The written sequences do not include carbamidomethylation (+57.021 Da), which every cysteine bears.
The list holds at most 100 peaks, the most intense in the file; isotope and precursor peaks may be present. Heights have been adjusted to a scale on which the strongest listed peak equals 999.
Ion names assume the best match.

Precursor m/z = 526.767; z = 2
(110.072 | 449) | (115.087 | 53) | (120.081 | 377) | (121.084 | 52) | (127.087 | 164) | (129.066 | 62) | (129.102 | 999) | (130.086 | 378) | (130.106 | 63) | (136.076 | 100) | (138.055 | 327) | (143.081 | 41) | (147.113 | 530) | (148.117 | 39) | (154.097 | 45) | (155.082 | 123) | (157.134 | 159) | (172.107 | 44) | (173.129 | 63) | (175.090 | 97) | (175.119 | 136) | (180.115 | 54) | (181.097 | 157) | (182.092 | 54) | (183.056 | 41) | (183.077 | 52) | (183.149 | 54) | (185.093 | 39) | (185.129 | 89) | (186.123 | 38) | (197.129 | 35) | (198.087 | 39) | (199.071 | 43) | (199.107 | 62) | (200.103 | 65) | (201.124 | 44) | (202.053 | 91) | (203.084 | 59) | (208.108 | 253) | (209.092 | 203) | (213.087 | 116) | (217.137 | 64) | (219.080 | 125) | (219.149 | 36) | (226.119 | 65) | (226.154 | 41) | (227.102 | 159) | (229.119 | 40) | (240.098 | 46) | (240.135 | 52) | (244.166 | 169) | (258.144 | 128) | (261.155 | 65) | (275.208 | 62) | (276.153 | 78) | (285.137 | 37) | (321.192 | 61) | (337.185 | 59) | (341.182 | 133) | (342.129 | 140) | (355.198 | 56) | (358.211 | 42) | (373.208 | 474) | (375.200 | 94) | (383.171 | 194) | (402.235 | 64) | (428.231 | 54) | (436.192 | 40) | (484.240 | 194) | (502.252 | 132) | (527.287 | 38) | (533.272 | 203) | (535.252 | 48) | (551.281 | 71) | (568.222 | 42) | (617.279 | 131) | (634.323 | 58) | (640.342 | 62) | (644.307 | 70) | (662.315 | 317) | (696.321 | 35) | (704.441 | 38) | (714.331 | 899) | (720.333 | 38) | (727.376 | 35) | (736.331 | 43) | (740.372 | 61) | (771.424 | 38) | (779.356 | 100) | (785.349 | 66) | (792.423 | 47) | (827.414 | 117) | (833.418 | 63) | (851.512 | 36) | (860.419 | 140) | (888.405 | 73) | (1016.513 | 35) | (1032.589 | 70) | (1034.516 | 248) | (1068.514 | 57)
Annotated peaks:
147.113  y1 +K
276.153  y2 +E
373.208  y3 +P
502.252  y4 +E
617.279  y5 +D
714.331  y6 +P
827.414  y7 +L
226.119  b2 +QP
551.281  b5 +LPD
129.102  y1-H2O
130.086  y1-NH3
258.144  y2-H2O
355.198  y3-H2O
484.240  y4-H2O
696.321  y6-H2O
208.108  b2-H2O
209.092  b2-NH3
321.192  b3-H2O
533.272  b5-H2O
662.315  b6-H2O
888.405  b8-H2O
342.129  int(PDE)
568.222  int(PDEPE)
130.106  y1-H2O 13C
148.117  y1 13C
Proposed peptide: QPLPDEPEK
Confidence: very strong, 99%
Modified residues: none
Calculated mass: 1051.5186 Da
Matched intensity: 47%
Bond coverage: 7 of 8
Precursor neutral mass: 1051.519 Da

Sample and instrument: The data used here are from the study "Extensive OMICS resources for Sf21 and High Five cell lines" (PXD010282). Species in the dataset: Spodoptera frugiperda and Trichoplusia ni. Digestion was done with trypsin. Where isotope peaks gave a fragment's charge, it was converted to its singly charged m/z.